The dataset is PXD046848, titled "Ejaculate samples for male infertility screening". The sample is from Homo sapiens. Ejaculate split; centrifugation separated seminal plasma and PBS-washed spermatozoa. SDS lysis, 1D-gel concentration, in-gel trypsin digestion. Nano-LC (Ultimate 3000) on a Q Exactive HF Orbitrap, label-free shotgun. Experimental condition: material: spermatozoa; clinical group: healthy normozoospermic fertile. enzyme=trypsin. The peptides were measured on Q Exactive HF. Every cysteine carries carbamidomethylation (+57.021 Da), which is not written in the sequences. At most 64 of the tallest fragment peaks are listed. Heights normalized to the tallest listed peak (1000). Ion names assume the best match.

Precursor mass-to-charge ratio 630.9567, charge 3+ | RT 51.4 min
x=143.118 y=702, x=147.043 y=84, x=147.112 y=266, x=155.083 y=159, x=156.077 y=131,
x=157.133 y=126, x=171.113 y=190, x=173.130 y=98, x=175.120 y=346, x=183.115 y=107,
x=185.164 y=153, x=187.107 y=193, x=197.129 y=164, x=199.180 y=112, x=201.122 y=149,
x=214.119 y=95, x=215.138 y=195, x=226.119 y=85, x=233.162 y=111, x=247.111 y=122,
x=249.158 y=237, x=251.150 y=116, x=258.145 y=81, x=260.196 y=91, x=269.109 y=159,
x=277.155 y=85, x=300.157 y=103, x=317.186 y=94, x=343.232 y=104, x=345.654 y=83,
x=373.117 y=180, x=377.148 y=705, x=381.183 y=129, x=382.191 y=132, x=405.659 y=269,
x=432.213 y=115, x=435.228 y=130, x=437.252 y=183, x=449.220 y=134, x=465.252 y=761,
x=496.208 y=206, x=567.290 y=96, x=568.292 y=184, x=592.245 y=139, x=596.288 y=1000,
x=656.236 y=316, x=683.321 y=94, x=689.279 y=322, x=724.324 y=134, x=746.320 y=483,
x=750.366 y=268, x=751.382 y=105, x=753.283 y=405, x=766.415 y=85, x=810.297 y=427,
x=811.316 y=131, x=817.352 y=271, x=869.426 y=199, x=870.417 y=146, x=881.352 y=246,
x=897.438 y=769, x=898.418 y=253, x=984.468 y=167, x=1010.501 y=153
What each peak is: 147.112 y1; 381.183 y3; 496.208 y4; 656.236 y5; 753.283 y6; 377.148 y6++; 810.297 y7; 405.659 y7++; 881.352 y8; 465.252 b4; 596.288 b5; 750.366 b7; 897.438 b8; 449.220 b8++; 1010.501 b9; 432.213 y4-CH4SO; 817.352 y8-CH4SO; 187.107 a2; 437.252 a4; 568.292 a5; 155.083 int PG; 226.119 int AGP; 251.150 int LH; 269.109 int HM; 373.117 int PCD; 382.191 int LHM
ID: DVLHMPGFLAGPCDM[+15.9949]SK
Chance of being right: 99%
PTMs: oxidation on M15
Calculated monoisotopic mass: 1889.8474 Da
Matched intensity: 56%
Bonds covered: 11 of 16